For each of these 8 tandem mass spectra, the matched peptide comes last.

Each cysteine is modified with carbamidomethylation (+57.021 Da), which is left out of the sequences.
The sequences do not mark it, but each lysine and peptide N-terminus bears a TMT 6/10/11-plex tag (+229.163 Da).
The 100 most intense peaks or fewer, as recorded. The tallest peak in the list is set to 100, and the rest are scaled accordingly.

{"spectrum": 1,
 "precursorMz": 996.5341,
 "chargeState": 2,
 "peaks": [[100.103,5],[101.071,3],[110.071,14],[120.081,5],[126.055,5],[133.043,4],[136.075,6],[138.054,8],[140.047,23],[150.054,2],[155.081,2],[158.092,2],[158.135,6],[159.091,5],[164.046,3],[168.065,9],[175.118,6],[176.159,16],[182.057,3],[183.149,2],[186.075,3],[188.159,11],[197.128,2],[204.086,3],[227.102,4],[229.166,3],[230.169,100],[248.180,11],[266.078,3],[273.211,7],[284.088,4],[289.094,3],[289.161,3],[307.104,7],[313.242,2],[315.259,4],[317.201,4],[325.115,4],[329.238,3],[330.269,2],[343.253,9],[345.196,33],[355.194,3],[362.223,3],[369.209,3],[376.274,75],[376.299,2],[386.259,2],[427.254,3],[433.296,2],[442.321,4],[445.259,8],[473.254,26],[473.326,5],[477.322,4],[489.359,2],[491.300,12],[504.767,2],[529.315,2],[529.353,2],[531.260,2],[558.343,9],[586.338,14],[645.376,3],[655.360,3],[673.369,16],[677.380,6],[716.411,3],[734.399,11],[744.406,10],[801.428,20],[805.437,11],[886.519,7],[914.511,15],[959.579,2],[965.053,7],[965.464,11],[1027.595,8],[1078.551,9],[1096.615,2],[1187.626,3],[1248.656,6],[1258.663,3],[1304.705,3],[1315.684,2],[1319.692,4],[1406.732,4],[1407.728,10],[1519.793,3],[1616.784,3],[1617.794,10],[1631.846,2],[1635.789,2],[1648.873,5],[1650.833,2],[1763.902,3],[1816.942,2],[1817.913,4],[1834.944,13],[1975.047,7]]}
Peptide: DQLSAGIICAGWDK, probability 99%
Elemental formula: C82[13C]8H144N20[15N]2O26S; Source protein: Proteasome subunit beta (NEMVEDRAFT_v1g101124, A7S1L2); Protein positions: 89-102; Order taken from the database: none
Assigned peaks: 101.071 -> Q immonium; 133.043 -> C(cam) immonium; 159.091 -> W immonium; 230.169 -> whole tag; 289.094 -> int CAG; 317.201 -> a1; 345.196 -> b1; 376.274 -> y1; 445.259 -> a2; 473.254 -> b2; 491.300 -> y2; 558.343 -> a3; 586.338 -> b3; 645.376 -> a4; 655.360 -> b4-H2O; 673.369 -> b4; 677.380 -> y3; 716.411 -> a5; 734.399 -> y4; 744.406 -> b5; 801.428 -> b6; 805.437 -> y5; 886.519 -> a7; 914.511 -> b7; 965.464 -> y6; 1027.595 -> b8; 1078.551 -> y7; 1187.626 -> b9; 1248.656 -> y9; 1258.663 -> b10; 1315.684 -> b11; 1319.692 -> y10; 1406.732 -> y11; 1616.784 -> b13

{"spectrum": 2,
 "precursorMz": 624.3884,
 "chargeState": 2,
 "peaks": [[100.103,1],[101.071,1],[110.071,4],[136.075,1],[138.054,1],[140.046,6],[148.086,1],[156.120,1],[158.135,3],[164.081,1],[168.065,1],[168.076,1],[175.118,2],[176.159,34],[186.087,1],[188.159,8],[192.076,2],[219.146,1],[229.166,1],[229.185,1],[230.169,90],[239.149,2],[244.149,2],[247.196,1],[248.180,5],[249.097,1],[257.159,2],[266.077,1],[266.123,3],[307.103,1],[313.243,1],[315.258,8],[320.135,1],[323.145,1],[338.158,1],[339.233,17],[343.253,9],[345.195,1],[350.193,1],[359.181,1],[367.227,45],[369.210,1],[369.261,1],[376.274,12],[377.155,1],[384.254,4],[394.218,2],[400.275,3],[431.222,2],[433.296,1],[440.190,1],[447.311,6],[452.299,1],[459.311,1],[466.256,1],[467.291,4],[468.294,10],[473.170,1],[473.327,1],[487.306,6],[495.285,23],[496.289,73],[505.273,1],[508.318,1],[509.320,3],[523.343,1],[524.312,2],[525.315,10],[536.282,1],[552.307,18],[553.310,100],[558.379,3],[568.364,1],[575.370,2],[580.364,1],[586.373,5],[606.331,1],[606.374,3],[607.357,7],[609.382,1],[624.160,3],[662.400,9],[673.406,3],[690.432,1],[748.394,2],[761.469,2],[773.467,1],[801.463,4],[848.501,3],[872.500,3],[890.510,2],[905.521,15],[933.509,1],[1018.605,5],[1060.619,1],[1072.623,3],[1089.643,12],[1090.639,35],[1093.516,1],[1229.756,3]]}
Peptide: IGSVSQAK, probability 90%
Elemental formula: C49[13C]8H100N12[15N]2O16; Source protein: CARD domain-containing protein (NEMVEDRAFT_v1g160179, A7RLM8); Protein positions: 177-184; Order taken from the database: none
Assigned peaks: 101.071 -> Q immonium; 230.169 -> whole tag; 315.258 -> a1; 343.253 -> b1; 376.274 -> y1; 400.275 -> b2; 447.311 -> y2; 459.311 -> a3; 487.306 -> b3; 558.379 -> a4; 568.364 -> b4-H2O; 575.370 -> y3; 586.373 -> b4; 662.400 -> y4; 673.406 -> b5; 761.469 -> y5; 773.467 -> a6; 801.463 -> b6; 848.501 -> y6; 872.500 -> b7; 905.521 -> y7

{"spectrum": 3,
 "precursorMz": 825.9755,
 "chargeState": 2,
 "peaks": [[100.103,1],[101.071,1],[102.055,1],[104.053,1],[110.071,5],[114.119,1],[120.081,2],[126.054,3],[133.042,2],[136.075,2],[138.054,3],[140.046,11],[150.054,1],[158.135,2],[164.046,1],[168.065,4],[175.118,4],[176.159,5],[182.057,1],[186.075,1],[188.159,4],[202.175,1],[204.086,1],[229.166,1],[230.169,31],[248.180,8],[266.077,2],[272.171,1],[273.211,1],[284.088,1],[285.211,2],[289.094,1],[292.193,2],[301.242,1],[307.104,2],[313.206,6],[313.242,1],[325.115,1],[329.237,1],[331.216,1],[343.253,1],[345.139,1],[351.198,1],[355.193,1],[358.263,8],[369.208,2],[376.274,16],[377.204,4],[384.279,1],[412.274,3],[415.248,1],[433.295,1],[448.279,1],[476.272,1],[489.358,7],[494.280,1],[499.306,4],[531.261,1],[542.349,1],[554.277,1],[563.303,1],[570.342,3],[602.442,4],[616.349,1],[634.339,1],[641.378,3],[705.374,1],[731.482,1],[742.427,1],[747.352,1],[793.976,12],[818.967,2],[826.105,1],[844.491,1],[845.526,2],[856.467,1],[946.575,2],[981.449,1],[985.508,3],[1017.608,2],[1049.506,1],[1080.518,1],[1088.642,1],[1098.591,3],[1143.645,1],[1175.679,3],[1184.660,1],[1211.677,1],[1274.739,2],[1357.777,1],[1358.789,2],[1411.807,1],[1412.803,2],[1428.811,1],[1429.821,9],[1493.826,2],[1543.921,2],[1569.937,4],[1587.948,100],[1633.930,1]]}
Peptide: M[Oxidation]VSAATNELLK, probability 90%
Elemental formula: C66[13C]8H129N15[15N]2O22S; Order taken from the database: none
Assigned peaks: 102.055 -> E immonium; 104.053 -> M immonium; 230.169 -> whole tag; 358.263 -> y1-H2O; 376.274 -> y1; 377.204 -> b1; 412.274 -> b2-CH4SO; 448.279 -> a2; 476.272 -> b2; 489.358 -> y2; 499.306 -> b3-CH4SO; 563.303 -> b3; 570.342 -> b4-CH4SO; 602.442 -> y3; 634.339 -> b4; 641.378 -> b5-CH4SO; 705.374 -> b5; 731.482 -> y4; 742.427 -> b6-CH4SO; 793.976 -> precursor-CH4SO++; 845.526 -> y5; 856.467 -> b7-CH4SO; 946.575 -> y6; 985.508 -> b8-CH4SO; 1017.608 -> y7; 1049.506 -> b8; 1088.642 -> y8; 1098.591 -> b9-CH4SO; 1175.679 -> y9; 1211.677 -> b10-CH4SO; 1274.739 -> y10

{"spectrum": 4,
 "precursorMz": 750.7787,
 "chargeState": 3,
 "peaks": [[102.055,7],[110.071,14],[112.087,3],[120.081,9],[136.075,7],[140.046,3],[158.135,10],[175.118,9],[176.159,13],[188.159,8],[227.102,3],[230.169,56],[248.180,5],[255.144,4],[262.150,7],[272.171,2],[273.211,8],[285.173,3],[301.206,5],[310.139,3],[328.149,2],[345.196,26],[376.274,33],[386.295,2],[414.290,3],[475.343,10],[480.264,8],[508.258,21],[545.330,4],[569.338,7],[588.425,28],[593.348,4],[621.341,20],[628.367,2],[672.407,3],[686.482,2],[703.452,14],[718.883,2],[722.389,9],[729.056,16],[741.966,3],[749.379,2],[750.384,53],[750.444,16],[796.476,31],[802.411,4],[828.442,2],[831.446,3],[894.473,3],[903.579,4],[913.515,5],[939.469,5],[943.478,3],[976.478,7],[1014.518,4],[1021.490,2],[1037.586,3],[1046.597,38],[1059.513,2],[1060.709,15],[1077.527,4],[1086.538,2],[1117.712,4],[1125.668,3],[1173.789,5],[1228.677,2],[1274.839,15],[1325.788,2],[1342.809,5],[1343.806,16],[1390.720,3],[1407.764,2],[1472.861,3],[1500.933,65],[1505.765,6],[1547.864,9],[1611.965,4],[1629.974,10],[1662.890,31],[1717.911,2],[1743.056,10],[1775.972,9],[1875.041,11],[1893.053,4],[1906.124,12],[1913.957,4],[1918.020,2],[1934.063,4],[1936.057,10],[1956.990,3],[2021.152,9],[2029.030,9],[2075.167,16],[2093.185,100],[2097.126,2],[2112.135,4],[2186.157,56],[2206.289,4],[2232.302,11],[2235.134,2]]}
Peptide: DYLEPETIKDLVK, probability 99%
Elemental formula: C95[13C]12H175N18[15N]3O30; Source protein: Histidine kinase/HSP90-like ATPase domain-containing protein (NEMVEDRAFT_v1g181671, A7RT97); Protein positions: 259-271; Order taken from the database: P5-E6
Assigned peaks: 102.055 -> E immonium; 136.075 -> Y immonium; 230.169 -> whole tag; 310.139 -> int PET-H2O; 328.149 -> int PET; 345.196 -> b1; 376.274 -> y1; 475.343 -> y2; 480.264 -> a2; 508.258 -> b2; 588.425 -> y3; 593.348 -> a3; 621.341 -> b3; 703.452 -> y4; 741.966 -> y9-H2O++; 913.515 -> int PETIKD; 976.478 -> b6; 1059.513 -> b7-H2O; 1060.709 -> y5; 1077.527 -> b7; 1173.789 -> y6; 1274.839 -> y7; 1500.933 -> y9; 1547.864 -> b9; 1611.965 -> y10-H2O; 1629.974 -> y10; 1662.890 -> b10; 1743.056 -> y11; 1775.972 -> b11; 1875.041 -> b12; 1906.124 -> y12

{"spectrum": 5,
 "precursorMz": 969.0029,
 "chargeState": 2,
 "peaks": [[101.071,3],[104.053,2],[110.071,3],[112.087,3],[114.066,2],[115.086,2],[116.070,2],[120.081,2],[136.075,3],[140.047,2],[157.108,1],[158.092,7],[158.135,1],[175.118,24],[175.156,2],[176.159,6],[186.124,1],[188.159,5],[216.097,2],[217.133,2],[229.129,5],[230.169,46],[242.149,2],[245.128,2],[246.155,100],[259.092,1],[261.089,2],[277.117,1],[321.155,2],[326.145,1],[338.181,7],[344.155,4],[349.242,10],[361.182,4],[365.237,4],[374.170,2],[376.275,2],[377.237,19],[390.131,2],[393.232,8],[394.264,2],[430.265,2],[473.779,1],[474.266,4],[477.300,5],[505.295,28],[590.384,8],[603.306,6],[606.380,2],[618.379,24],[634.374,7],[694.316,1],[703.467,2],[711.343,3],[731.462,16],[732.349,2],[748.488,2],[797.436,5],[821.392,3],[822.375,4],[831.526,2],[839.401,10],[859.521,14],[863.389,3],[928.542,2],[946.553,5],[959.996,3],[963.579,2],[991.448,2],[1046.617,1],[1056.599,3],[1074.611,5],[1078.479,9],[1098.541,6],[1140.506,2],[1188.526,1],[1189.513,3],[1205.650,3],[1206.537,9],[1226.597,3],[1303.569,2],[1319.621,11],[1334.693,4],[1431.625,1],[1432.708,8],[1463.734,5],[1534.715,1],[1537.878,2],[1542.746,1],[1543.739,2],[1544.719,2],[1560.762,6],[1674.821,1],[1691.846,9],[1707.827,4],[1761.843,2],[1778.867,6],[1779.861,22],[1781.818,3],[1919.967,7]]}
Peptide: FQLLQSQMEEIDAR, probability 99%
Elemental formula: C81[13C]4H138N21[15N]O27S; Source protein: Dystrophin (NEMVEDRAFT_v1g105253, A7S5C8); Protein positions: 190-203; Order taken from the database: none
Assigned peaks: 101.071 -> Q immonium; 104.053 -> M immonium; 112.087 -> R-NH3 immonium; 120.081 -> F immonium; 157.108 -> y1-H2O; 158.092 -> y1-NH3; 175.118 -> y1; 216.097 -> int QS; 229.129 -> y2-NH3; 230.169 -> whole tag; 242.149 -> int QL; 246.155 -> y2; 259.092 -> int EE; 261.089 -> int ME; 344.155 -> y3-NH3; 349.242 -> a1; 361.182 -> y3; 377.237 -> b1; 390.131 -> int MEE; 474.266 -> y4; 477.300 -> a2; 505.295 -> b2; 590.384 -> a3; 603.306 -> y5; 618.379 -> b3; 703.467 -> a4; 731.462 -> b4; 732.349 -> y6; 831.526 -> a5; 859.521 -> b5; 863.389 -> y7; 928.542 -> b6-H2O; 946.553 -> b6; 959.996 -> precursor-H2O++; 991.448 -> y8; 1046.617 -> a7; 1056.599 -> b7-H2O; 1074.611 -> b7; 1078.479 -> y9; 1188.526 -> y10-H2O; 1189.513 -> y10-NH3; 1205.650 -> b8; 1206.537 -> y10; 1319.621 -> y11; 1334.693 -> b9; 1432.708 -> y12; 1463.734 -> b10; 1542.746 -> y13-H2O; 1543.739 -> y13-NH3; 1560.762 -> y13; 1674.821 -> b12-NH3; 1691.846 -> b12

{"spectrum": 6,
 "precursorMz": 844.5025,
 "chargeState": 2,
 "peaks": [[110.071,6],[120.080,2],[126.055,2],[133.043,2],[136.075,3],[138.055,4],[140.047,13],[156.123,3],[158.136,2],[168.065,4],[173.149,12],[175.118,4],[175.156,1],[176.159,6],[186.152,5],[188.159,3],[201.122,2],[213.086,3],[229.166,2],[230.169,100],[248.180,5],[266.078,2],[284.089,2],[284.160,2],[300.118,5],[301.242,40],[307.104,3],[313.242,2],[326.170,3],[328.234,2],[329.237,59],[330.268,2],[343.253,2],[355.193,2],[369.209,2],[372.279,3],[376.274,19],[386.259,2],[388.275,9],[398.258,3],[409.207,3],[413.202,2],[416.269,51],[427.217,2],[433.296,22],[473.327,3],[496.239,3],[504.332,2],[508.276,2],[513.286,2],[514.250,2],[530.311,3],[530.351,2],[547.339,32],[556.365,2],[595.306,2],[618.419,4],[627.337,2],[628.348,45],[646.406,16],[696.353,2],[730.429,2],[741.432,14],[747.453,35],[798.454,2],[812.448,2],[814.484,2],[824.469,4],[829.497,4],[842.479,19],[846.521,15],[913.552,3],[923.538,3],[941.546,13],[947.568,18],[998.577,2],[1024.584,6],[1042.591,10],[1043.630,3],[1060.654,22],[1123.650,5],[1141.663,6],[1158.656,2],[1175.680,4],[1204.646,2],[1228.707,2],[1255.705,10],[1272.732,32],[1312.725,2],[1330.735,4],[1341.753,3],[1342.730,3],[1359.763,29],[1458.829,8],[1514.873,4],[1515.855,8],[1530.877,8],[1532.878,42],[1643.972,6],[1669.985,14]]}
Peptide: VSPDLTVTVNGK, probability 99%
Elemental formula: C69[13C]8H132N16[15N]2O23; Source protein: Vitellogenin (NEMVEDRAFT_v1g205229, A7S177); Protein positions: 1386-1397; Order taken from the database: none
Assigned peaks: 201.122 -> int TV; 213.086 -> int PD; 230.169 -> whole tag; 300.118 -> int SPD; 301.242 -> a1; 326.170 -> int PDL; 329.237 -> b1; 376.274 -> y1; 388.275 -> a2; 398.258 -> b2-H2O; 413.202 -> int SPDL; 416.269 -> b2; 427.217 -> int PDLT; 433.296 -> y2; 530.311 -> y3-NH3; 547.339 -> y3; 627.337 -> int PDLTVT; 628.348 -> b4; 646.406 -> y4; 730.429 -> y5-NH3; 741.432 -> b5; 747.453 -> y5; 814.484 -> a6; 824.469 -> b6-H2O; 829.497 -> y6-NH3; 842.479 -> b6; 846.521 -> y6; 913.552 -> a7; 923.538 -> b7-H2O; 941.546 -> b7; 947.568 -> y7; 1024.584 -> b8-H2O; 1042.591 -> b8; 1043.630 -> y8-NH3; 1060.654 -> y8; 1123.650 -> b9-H2O; 1141.663 -> b9; 1158.656 -> y9-NH3; 1175.680 -> y9; 1255.705 -> b10; 1272.732 -> y10; 1312.725 -> b11; 1341.753 -> y11-H2O; 1342.730 -> y11-NH3; 1359.763 -> y11

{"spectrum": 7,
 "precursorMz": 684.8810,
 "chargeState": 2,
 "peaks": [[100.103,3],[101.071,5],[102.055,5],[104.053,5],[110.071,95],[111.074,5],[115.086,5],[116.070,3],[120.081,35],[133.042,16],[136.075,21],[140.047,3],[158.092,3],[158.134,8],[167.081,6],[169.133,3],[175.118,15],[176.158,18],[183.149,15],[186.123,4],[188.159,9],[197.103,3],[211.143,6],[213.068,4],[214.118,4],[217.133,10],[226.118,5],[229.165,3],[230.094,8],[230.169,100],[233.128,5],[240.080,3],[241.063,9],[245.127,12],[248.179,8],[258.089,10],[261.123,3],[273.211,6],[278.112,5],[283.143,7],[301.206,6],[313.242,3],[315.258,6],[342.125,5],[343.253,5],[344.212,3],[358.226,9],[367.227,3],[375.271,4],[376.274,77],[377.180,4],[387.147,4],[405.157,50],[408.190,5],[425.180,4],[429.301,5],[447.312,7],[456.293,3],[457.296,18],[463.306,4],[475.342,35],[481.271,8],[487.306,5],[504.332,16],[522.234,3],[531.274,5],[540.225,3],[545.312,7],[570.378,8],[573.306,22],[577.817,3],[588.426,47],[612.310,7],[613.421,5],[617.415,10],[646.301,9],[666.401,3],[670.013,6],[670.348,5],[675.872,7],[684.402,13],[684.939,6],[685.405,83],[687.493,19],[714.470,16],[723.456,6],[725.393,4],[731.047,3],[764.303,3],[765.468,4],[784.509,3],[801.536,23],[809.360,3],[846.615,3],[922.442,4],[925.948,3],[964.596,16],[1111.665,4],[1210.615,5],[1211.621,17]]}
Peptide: WDDYLAK, probability 90%
Elemental formula: C59[13C]8H99N11[15N]2O17; Order taken from the database: W1-D2
Assigned peaks: 136.075 -> Y immonium; 230.169 -> whole tag; 376.274 -> y1; 429.301 -> y2-H2O; 447.312 -> y2; 531.274 -> b2; 646.301 -> b3; 675.872 -> precursor-H2O++; 723.456 -> y4; 809.360 -> b4; 922.442 -> b5

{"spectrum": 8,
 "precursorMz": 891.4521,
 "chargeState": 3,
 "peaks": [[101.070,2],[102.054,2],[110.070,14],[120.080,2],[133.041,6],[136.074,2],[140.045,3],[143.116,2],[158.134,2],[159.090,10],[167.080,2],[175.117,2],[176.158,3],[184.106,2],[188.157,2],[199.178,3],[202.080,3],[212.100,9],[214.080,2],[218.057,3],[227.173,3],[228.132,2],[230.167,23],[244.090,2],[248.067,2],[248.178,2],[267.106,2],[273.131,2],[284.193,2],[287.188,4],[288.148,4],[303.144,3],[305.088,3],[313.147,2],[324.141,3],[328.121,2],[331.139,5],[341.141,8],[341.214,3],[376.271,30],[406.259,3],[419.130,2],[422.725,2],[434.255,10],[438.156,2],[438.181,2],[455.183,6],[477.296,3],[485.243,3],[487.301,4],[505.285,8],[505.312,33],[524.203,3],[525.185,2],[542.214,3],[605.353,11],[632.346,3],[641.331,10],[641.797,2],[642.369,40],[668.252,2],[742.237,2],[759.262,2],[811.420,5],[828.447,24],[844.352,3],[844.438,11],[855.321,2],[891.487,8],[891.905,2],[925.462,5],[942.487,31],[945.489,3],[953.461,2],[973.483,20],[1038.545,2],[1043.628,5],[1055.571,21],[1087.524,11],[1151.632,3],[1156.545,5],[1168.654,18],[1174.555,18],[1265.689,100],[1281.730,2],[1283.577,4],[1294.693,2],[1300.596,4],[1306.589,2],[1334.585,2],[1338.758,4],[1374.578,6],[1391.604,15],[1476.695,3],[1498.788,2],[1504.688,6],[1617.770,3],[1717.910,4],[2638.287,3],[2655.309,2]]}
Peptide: GFAQPNENSCGILLNWHEK, probability 99%
Elemental formula: C113[13C]8H184N30[15N]2O34S; Source protein: Actin-related protein 2/3 complex subunit 5 (NEMVEDRAFT_v1g182709, A7RWB9); Protein positions: 112-130; Order taken from the database: A3-N6
Assigned peaks: 101.070 -> Q immonium; 102.054 -> E immonium; 110.070 -> H immonium; 120.080 -> F immonium; 133.041 -> C(cam) immonium; 159.090 -> W immonium; 184.106 -> int PN-CO; 199.178 -> int IL-CO; 202.080 -> int NS; 212.100 -> int PN; 218.057 -> int CG; 227.173 -> int IL; 228.132 -> int LN; 230.167 -> whole tag; 244.090 -> int NE; 248.067 -> int SC; 267.106 -> int HE; 284.193 -> int GIL; 287.188 -> b1; 305.088 -> int SCG; 324.141 -> int WH; 331.139 -> int CGI; 341.141 -> int PNE; 341.214 -> int LLN; 376.271 -> y1; 406.259 -> a2; 419.130 -> int NSCG; 434.255 -> b2; 438.181 -> int NWH; 455.183 -> int PNEN; 477.296 -> a3; 487.301 -> y2-H2O; 505.312 -> y2; 542.214 -> int PNENS; 642.369 -> y3; 811.420 -> y4-NH3; 828.447 -> y4; 844.438 -> b6; 925.462 -> y5-NH3; 942.487 -> y5; 945.489 -> a7; 973.483 -> b7; 1038.545 -> y6-NH3; 1055.571 -> y6; 1087.524 -> b8; 1151.632 -> y7-NH3; 1156.545 -> b9-H2O; 1168.654 -> y7; 1174.555 -> b9; 1281.730 -> y8; 1306.589 -> a10; 1334.585 -> b10; 1338.758 -> y9; 1374.578 -> b11-NH3; 1391.604 -> b11; 1476.695 -> a12; 1498.788 -> y10; 1504.688 -> b12; 1617.770 -> b13

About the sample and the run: organism=Nematostella vectensis. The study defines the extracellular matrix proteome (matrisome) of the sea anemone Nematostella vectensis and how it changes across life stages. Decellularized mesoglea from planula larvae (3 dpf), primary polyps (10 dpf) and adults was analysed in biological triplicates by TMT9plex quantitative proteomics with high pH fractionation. Proteins were digested with trypsin. Run on Q Exactive.